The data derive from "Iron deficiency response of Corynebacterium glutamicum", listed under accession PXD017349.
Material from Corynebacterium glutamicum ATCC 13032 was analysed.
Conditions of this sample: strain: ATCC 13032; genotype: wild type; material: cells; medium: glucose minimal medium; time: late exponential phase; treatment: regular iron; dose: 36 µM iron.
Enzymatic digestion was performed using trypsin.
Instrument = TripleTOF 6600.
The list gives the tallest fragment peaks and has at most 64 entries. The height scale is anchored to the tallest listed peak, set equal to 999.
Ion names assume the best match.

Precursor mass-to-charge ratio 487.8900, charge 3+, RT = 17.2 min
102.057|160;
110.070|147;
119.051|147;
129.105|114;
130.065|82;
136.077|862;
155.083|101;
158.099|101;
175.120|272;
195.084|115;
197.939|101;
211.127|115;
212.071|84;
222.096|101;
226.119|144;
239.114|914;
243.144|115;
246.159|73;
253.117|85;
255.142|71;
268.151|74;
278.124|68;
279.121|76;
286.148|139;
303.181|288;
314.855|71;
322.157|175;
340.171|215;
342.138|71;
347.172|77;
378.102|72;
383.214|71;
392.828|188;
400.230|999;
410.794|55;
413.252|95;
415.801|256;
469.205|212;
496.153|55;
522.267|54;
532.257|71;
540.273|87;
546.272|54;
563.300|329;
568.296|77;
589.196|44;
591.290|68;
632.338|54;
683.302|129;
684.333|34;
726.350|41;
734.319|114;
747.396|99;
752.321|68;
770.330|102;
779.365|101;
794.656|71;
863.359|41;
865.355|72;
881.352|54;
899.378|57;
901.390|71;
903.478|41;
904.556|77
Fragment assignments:
* 175.120 = y(1)+ +R
* 246.159 = y(2)+ +A
* 303.181 = y(3)+ +G
* 400.230 = y(4)+ +P
* 563.300 = y(5)+ +Y
* 779.365 = y(7)+ +SE
* 239.114 = b(2)+ +TH
* 469.205 = b(4)+ +TE
* 683.302 = b(6)+ +VD
* 770.330 = b(7)+ +S
* 899.378 = b(8)+ +E
* 286.148 = y(3)-NH3+
* 546.272 = y(5)-NH3+
* 322.157 = b(3)-H2O+
* 752.321 = b(7)-H2O+
* 881.352 = b(8)-H2O+
* 155.083 = internal PG
* 226.119 = internal PGA
* 102.057 = imm E
* 110.070 = imm H
* 136.077 = imm Y
Putative peptide: THTEVDSEYPGAR
Conf.: 0.99
Next best: none found
PTMs: none
Chemical formula: C61H92N18O24
Precursor mass error: -3.4 ppm